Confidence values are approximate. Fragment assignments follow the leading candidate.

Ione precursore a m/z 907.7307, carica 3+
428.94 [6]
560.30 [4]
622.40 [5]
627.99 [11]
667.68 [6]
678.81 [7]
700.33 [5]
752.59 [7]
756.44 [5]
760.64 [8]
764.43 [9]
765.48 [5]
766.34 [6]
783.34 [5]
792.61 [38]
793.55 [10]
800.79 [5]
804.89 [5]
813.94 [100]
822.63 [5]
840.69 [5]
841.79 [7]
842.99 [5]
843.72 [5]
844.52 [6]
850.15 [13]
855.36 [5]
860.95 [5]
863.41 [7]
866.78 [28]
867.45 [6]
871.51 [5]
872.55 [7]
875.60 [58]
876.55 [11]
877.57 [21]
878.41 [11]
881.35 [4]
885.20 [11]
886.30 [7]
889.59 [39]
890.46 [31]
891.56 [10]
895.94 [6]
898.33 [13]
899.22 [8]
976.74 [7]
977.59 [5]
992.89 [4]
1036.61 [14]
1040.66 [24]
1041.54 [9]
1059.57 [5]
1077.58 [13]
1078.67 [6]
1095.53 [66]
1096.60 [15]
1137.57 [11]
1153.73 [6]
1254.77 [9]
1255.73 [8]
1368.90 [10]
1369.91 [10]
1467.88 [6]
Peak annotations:
1254.77 y11
627.99 y11++
813.94 y14++ +PC[Propionamide]T
992.89 y17++ +ETQ
1036.61 y18++ +S
1137.57 y20++ +TT
1095.53 b11
1153.73 b22++
764.43 y6-NH3
1077.58 b11-H2O
860.95 b17-H2O++
1078.67 b11-H2O isotope
1096.60 b11 isotope
1255.73 y11 isotope
Call: SSSSVTTSETQPC[Propionamide]TPSSSDYSDLQR (40%)
Observed mass: 2720.170 Da

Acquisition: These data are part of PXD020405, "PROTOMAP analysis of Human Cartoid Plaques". Sample species: Homo sapiens. Conditions of this sample: material: carotid atherosclerotic plaque tissue; clinical group: carotid atherosclerosis; method: SDS-PAGE in-gel tryptic digest, label-free LC-MS/MS; fraction: gel band 11. The digestion used trypsin. These are CID spectra. Fragment tolerance: 0.5 m/z.